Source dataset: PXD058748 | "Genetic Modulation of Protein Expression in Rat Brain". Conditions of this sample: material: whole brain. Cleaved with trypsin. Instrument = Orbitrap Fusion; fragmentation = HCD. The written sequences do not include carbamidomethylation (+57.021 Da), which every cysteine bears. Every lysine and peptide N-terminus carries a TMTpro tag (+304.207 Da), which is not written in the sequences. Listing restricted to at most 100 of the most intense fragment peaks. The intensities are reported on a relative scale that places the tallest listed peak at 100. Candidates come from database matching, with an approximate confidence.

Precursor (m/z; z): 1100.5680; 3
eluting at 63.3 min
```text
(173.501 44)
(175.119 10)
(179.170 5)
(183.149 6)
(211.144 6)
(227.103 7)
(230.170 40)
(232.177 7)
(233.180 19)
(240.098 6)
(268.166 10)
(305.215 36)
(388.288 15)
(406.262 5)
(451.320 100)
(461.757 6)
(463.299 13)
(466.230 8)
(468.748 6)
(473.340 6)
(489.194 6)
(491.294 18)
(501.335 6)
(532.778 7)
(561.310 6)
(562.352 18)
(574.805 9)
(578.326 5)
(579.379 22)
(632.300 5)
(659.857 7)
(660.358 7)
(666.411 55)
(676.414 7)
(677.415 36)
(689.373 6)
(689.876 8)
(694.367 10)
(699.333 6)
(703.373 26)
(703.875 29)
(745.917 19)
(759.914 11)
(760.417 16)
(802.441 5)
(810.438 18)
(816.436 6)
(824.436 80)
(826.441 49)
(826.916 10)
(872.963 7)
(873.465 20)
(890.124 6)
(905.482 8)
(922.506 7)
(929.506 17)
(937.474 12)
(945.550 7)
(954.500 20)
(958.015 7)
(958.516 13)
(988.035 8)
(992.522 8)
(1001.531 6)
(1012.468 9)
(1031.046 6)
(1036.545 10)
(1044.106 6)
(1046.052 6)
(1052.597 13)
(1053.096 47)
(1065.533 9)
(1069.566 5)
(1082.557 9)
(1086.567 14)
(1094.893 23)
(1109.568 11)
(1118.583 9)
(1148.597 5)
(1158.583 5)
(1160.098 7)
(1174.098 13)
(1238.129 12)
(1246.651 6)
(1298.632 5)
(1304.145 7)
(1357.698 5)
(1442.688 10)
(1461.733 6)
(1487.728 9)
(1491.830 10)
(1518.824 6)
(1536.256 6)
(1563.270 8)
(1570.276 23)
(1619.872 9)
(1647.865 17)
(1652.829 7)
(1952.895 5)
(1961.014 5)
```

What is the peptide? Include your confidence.
WSSTRPEVASIEPLGSSEQQCSQK
Estimated probability: 99%

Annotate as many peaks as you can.
- y(1)+, 451.320
- y(2)+, 579.379
- y(3)+, 666.411
- y(4)+, 826.441
- y(5)+, 954.500
- y(6)+, 1082.557
- y(8)+, 1298.632
- y(10)+, 1442.688
- y(12)+, 1652.829
- y(12)++, 826.916
- b(1)+, 491.294
- b(2)+, 578.326
- b(5)+, 922.506
- b(5)++, 461.757
- b(7)+, 1148.597
- b(7)++, 574.805
- b(9)++, 659.857
- b(10)++, 703.373
- b(11)+, 1518.824
- b(11)++, 759.914
- b(12)+, 1647.865
- b(12)++, 824.436
- b(13)++, 872.963
- b(14)++, 929.506
- b(15)++, 958.015
- b(16)++, 1001.531
- b(18)++, 1109.568
- y(2)-NH3+, 562.352
- y(5)-NH3+, 937.474
- y(5)-H2O++, 468.748
- y(6)-NH3+, 1065.533
- y(6)-H2O++, 532.778
- b(5)-NH3+, 905.482
- b(10)-H2O++, 694.367
- b(16)-H2O++, 992.522
- a(1)+, 463.299
- a(12)+, 1619.872
- precursor-NH3+++, 1094.893
- internal PL-CO, 183.149
- internal PL, 211.144
- internal PE, 227.103
- internal PLG, 268.166
- whole tag, 305.215
- b(9)++ 13C, 660.358
- b(10)++ 13C, 703.875
- b(11)++ 13C, 760.417
- b(15)++ 13C, 958.516

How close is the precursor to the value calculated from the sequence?
Theory gives m/z 1100.5656; the error is then +2.2 ppm.

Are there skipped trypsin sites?
Zero missed sites.

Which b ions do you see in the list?
b1, b2, b5, b7, b9, b10, b11, b12, b13, b14, b15, b16 and b18.